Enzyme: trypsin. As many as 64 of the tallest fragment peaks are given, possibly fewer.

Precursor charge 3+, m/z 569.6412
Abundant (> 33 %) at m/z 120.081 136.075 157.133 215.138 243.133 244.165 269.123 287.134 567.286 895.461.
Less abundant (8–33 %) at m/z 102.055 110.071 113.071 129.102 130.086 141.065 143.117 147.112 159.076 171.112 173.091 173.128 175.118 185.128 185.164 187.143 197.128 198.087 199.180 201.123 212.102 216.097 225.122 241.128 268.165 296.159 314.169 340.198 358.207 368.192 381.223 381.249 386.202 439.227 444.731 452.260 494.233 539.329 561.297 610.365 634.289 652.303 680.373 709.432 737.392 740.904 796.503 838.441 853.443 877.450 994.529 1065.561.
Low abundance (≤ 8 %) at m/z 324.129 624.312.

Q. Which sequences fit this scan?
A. ELAIGGTAVGTGLN(+0.98)AHPK
Confidence: 0.99

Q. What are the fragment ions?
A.
* 147.11 = y(1)
* 244.17 = y(2)
* 381.22 = y(3)
* 452.26 = y(4)
* 567.29 = y(5)
* 680.37 = y(6)
* 737.39 = y(7)
* 838.44 = y(8)
* 895.46 = y(9)
* 994.53 = y(10)
* 1065.56 = y(11)
* 243.13 = b(2)
* 314.17 = b(3)
* 129.10 = y(1)-H2O
* 130.09 = y(1)-NH3
* 877.45 = y(9)-H2O
* 439.23 = y(9)-H2O++
* 225.12 = b(2)-H2O
* 296.16 = b(3)-H2O
* 102.06 = a(1)
* 215.14 = a(2)
* 141.07 = internal-GT-H2O
* 143.12 = internal-IG-CO
* 157.13 = internal-LA-CO
* 159.08 = internal-GT
* 171.11 = internal-IG
* 173.09 = internal-TA
* 185.13 = internal-LA
* 198.09 = internal-GGT-H2O
* 216.10 = internal-GGT
* 287.13 = internal-GGTA
* 324.13 = internal-N(+0.98)AH
* 110.07 = immonium H